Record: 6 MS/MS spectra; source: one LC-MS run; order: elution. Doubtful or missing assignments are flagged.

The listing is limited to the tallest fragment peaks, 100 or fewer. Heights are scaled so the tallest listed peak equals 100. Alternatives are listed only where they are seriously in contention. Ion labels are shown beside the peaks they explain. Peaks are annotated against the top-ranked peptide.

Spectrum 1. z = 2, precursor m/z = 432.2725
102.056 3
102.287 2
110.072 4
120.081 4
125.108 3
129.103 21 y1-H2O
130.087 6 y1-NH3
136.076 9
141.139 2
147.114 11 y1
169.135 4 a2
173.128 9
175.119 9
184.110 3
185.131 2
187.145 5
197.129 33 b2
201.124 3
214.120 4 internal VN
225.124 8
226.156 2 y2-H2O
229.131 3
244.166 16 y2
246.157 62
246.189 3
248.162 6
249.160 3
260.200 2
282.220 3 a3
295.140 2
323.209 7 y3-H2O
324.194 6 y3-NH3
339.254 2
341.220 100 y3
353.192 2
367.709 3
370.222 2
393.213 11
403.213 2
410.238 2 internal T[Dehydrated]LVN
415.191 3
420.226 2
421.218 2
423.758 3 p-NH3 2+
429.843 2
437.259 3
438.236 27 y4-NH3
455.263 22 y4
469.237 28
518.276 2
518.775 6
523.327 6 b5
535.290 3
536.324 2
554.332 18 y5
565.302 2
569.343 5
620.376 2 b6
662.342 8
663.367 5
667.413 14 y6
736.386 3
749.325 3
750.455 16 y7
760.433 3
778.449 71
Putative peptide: IT[Dehydrated]LVNPPK
How sure: 90%
Formula: C41H70N10O10

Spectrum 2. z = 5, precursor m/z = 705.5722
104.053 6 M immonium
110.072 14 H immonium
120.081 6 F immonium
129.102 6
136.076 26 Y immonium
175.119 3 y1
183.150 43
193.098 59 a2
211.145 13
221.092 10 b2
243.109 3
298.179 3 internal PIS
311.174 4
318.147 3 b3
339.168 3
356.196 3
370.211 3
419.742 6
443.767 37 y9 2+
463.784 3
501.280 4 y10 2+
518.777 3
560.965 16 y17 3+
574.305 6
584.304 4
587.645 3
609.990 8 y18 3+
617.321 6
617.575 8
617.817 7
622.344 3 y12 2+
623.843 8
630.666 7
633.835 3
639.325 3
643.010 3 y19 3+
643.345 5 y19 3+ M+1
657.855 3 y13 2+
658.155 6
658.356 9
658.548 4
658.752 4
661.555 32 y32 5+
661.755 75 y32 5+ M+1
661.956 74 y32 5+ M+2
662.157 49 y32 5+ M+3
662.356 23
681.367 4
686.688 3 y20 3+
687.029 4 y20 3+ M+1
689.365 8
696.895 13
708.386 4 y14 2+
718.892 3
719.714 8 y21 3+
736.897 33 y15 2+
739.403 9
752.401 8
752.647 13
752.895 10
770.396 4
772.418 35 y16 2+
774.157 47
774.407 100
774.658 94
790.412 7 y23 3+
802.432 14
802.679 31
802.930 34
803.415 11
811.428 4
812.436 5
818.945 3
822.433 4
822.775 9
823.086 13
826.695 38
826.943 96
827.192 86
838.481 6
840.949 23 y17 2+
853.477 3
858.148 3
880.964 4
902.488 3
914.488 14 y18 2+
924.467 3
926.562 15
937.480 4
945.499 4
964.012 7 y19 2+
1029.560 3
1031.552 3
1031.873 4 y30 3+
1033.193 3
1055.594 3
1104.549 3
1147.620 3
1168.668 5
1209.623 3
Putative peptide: GYPISGLDRVPPDVMVFHAGTALEDGR[Methyl]VVTAGGR
How sure: 70%
Alternative assignments: GYPISGLDRVPPDVMVFHAGTALED[Methyl]GRVVTAGGR 5%

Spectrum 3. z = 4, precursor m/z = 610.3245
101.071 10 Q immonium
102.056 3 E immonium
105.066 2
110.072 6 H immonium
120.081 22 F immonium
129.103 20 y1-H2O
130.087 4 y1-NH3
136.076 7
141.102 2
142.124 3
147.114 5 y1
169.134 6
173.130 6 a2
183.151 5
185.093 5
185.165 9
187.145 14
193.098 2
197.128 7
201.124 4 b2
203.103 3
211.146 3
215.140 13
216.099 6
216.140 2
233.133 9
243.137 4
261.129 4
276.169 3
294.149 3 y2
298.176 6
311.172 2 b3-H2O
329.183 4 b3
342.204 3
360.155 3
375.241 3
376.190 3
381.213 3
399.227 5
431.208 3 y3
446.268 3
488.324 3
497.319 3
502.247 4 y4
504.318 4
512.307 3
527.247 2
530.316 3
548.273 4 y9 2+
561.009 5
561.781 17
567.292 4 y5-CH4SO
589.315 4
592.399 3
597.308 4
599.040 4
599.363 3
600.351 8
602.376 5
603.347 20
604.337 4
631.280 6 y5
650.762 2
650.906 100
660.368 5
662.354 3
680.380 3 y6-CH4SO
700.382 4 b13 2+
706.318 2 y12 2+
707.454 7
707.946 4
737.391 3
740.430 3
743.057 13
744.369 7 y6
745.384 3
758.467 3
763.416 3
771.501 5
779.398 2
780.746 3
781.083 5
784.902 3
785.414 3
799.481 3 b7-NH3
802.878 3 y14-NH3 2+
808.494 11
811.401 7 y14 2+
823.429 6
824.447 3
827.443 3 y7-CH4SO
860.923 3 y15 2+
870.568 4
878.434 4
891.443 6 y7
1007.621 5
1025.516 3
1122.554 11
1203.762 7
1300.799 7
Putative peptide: LSQLFKVPLNSDGFFLEAHM[Oxidation]K with an M+1 precursor
How sure: 95%
Formula: C113H173N27O31S

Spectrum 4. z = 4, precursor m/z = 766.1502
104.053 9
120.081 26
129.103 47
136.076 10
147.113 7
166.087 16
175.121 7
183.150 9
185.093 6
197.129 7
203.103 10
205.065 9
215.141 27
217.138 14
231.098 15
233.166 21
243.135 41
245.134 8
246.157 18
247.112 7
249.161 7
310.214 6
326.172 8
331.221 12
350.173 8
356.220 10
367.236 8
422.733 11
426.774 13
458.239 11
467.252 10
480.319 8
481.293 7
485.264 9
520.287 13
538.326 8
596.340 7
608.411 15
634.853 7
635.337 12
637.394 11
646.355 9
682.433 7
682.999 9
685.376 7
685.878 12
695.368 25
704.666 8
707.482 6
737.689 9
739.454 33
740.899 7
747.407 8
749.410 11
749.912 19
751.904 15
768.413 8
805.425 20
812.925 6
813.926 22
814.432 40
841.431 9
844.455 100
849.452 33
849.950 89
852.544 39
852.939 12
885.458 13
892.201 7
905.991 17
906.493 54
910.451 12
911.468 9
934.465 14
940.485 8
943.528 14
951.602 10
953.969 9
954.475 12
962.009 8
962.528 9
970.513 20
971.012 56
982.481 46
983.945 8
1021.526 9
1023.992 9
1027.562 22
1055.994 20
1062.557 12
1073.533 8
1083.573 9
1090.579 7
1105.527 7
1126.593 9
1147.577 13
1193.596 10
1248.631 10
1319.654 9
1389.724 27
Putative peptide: unknown

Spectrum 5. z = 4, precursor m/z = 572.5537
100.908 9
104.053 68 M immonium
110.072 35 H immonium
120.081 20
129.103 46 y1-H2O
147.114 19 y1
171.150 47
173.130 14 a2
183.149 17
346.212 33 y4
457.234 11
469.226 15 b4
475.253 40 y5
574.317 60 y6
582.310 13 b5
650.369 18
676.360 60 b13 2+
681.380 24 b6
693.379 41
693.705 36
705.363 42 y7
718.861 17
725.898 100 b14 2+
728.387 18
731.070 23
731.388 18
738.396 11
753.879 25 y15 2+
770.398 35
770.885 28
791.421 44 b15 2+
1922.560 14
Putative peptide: SLMHLVVAGTRDAVMMVEAGAK with an M+1 precursor
How sure: 99%
Formula: C97H168N28O29S3

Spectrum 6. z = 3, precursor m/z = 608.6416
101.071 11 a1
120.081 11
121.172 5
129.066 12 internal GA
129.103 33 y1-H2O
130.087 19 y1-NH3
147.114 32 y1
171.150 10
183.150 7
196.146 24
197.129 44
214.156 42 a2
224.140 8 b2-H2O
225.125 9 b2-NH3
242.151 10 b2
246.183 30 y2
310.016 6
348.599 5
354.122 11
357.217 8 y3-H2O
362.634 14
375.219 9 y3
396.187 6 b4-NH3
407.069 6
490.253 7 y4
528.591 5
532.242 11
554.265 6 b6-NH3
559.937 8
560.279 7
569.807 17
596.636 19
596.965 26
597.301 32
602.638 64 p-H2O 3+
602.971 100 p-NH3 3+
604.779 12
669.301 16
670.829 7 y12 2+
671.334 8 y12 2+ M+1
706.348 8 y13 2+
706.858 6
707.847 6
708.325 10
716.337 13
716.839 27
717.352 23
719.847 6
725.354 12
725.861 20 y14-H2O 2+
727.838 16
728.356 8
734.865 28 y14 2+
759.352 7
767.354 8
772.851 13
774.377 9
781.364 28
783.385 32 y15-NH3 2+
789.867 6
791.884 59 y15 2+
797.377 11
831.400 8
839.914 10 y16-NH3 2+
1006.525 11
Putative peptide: QINGASDLASLLLDEVK with a calcium ion in place of two protons (+37.947 Da) (unlocalised)
How sure: 90%

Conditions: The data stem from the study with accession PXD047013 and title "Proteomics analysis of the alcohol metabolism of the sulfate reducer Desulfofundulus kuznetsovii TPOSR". The origin of the sample is Desulfofundulus sp. TPOSR. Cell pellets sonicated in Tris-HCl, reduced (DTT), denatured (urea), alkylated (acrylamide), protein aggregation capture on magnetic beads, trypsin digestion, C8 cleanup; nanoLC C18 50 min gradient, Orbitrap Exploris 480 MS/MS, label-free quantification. The sample: strain: TPOSR (DSM 110707); genome: GCF_011393055.1; material: cells; treatment: lactate (20 mM) as electron donor; time: mid-exponential phase. Digest: trypsin. Instrument and fragmentation method: Orbitrap Exploris 480, HCD.